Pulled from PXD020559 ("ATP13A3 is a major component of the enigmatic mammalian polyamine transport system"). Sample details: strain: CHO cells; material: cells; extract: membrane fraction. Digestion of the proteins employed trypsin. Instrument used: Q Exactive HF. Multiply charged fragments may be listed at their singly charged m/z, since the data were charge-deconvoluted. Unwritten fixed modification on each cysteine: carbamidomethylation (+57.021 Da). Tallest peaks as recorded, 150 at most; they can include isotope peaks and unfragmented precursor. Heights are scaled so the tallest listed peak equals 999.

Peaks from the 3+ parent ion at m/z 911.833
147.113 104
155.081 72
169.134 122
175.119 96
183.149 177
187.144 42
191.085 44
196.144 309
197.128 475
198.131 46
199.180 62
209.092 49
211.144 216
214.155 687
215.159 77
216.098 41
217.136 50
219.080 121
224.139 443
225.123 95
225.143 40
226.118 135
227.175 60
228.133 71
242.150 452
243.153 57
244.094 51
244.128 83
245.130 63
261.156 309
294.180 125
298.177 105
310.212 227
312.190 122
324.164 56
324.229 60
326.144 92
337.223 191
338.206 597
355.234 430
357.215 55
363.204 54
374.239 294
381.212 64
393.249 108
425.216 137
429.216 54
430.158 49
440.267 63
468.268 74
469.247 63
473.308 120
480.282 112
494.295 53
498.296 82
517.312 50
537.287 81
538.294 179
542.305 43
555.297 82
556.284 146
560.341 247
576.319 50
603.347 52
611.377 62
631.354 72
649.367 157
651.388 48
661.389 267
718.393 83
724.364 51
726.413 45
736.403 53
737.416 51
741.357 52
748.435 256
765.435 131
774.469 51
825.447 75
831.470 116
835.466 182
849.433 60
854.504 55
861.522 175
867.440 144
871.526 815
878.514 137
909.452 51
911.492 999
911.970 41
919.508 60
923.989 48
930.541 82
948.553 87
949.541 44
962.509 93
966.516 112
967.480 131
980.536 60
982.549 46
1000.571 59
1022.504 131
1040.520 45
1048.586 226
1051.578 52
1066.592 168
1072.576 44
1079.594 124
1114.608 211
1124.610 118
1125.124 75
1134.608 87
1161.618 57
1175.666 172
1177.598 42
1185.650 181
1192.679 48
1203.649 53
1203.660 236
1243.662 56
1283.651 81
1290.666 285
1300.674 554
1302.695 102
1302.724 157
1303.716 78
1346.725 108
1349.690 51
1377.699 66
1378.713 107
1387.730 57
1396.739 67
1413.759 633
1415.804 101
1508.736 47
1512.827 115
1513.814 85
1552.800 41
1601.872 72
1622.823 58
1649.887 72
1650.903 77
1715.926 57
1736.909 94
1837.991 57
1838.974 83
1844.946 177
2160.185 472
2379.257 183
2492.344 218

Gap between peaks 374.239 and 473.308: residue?
Delta = 99.069; match: valine (V) (residue mass 99.068).

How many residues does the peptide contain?
The peptide is 25 residues long.

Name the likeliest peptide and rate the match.
QLIMSPLITSHVIGENEPLTSVLNK [0.99]

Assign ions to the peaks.
m/z 147.113: y1 +K
m/z 261.156: y2 +N
m/z 374.239: y3 +L
m/z 473.308: y4 +V
m/z 560.341: y5 +S
m/z 661.389: y6 +T
m/z 774.469: y7 +L
m/z 871.526: y8 +P
m/z 1000.571: y9 +E
m/z 1114.608: y10 +N
m/z 1243.662: y11 +E
m/z 1300.674: y12 +G
m/z 1413.759: y13 +I
m/z 1512.827: y14 +V
m/z 1649.887: y15 +H
m/z 825.447: y15^2
m/z 1736.909: y16 +S
m/z 1124.610: y21^2
m/z 2379.257: y22 +M
m/z 2492.344: y23 +I
m/z 242.150: b2 +QL
m/z 355.234: b3 +I
m/z 244.128: y2-NH3
m/z 357.215: y3-NH3
m/z 854.504: y8-NH3
m/z 982.549: y9-H2O
m/z 1283.651: y12-NH3
m/z 1396.739: y13-NH3
m/z 1072.576: y20-NH3^2
m/z 224.139: b2-H2O
m/z 225.123: b2-NH3
m/z 337.223: b3-H2O
m/z 338.206: b3-NH3
m/z 468.268: b4-H2O
m/z 469.247: b4-NH3
m/z 555.297: b5-H2O
m/z 556.284: b5-NH3
m/z 765.435: b7-H2O
m/z 878.514: b8-H2O
m/z 1066.592: b10-H2O
m/z 1203.660: b11-H2O
m/z 1302.724: b12-H2O
m/z 1415.804: b13-H2O
m/z 737.416: b14-NH3^2
m/z 1601.872: b15-H2O
m/z 1715.926: b16-H2O
m/z 1844.946: b17-H2O
m/z 214.155: a2
m/z 183.149: internal PL-CO
m/z 191.085: internal MS-CO
m/z 199.180: internal LI-CO
m/z 211.144: internal PL
m/z 216.098: internal EN-CO
m/z 217.136: internal IM-CO
m/z 219.080: internal MS
m/z 227.175: internal LI
m/z 228.133: internal LN
m/z 244.094: internal EN
m/z 245.130: internal IM
m/z 294.180: internal PLT-H2O
m/z 298.177: internal SPL
m/z 312.190: internal PLT
m/z 324.164: internal SHV
m/z 324.229: internal PLI
m/z 326.144: internal TSH
m/z 425.216: internal TSHV
m/z 429.216: internal IMSP
m/z 430.158: internal GENE
m/z 498.296: internal PLTSV
m/z 611.377: internal PLTSVL
m/z 649.367: internal PLITSH
m/z 215.159: a2 isotope
m/z 225.143: b2-H2O isotope
m/z 243.153: b2 isotope
m/z 1303.716: b12-H2O isotope
m/z 1650.903: y15 isotope

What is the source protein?
Dedicator of cytokinesis 5 (Dock5, A0A8C2MU65), residues 361 to 385; number of other genes with the same peptide: 1.